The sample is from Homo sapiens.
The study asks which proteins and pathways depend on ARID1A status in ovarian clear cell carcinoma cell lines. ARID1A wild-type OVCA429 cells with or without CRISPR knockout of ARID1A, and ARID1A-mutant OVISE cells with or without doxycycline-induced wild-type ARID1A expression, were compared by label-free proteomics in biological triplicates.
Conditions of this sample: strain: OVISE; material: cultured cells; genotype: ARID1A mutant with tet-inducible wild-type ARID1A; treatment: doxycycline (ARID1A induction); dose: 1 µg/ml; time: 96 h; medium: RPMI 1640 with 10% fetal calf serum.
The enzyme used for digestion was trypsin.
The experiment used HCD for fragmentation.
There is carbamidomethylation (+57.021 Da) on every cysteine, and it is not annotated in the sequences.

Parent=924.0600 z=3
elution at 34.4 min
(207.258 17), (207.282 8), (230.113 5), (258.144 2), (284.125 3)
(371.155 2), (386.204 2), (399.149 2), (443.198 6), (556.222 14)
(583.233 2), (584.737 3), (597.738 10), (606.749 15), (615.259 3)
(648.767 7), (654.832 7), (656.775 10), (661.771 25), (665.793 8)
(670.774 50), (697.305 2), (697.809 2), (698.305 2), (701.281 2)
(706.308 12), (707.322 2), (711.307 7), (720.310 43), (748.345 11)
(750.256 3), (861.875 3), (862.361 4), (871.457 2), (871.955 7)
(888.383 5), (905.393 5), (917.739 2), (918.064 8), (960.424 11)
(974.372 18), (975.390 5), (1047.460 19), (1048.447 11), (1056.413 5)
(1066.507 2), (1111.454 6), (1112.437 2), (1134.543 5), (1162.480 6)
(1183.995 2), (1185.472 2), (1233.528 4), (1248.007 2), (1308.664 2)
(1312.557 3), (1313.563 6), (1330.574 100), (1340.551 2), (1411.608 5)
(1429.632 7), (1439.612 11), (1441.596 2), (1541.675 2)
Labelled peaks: {"y_6": 748.35, "y_8": 960.42, "y_9": 1047.46, "y_10": 1162.48, "y_11": 1233.53, "y_12": 1330.57, "y_12++": 665.79, "y_13": 1429.63, "b_5": 443.20, "b_7": 701.28, "b_10": 974.37, "b_11": 1111.45, "b_11++": 556.22, "b_12++": 606.75, "b_13": 1340.55, "b_13++": 670.77, "b_14": 1439.61, "b_14++": 720.31, "b_17++": 861.88, "b_18++": 905.39, "b_24++": 1248.01, "y_2-NH3": 258.14, "y_3-H2O": 386.20, "y_12-H2O": 1312.56, "y_12-NH3": 1313.56, "y_12-H2O++": 656.78, "y_13-H2O": 1411.61, "y_13-H2O++": 706.31, "b_12-H2O++": 597.74, "b_13-H2O++": 661.77, "b_14-H2O++": 711.31, "precursor-H2O+++": 917.74, "precursor-NH3+++": 918.06, "internal-TQ": 230.11, "internal-PAD": 284.13, "internal-PADS": 371.16, "internal-PADSPD": 583.23}
Putative peptide: RGGGDEESGEHTQVPADSPDSQEEQK selected as M+1 (prob. 90%)
Modifications: none
Chemical formula: C109H169N35O50
Calculated monoisotopic mass: 2768.1758 Da
Bonds covered: 13 of 25
Protein's organism: Homo sapiens
Residues whose order the peaks leave open: R1-D5, S8-E10, P19-D20, S21-E24, Q25-K26